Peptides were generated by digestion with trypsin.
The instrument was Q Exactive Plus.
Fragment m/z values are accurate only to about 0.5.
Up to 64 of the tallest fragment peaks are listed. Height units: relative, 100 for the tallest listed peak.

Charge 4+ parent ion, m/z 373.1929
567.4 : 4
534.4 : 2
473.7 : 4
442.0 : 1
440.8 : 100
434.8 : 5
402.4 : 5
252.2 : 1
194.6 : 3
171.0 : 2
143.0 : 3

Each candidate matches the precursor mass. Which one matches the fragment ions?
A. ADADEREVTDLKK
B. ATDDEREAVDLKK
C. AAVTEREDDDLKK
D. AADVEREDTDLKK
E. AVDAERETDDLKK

E: AVDAERETDDLKK.

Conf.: 99%
What each peak is:
mz,ion
143.0,a2
171.0,b2
194.6,y3(2+)
402.4,y10(3+)
440.8,y11(3+)
473.7,y12(3+)
567.4,y9(2+)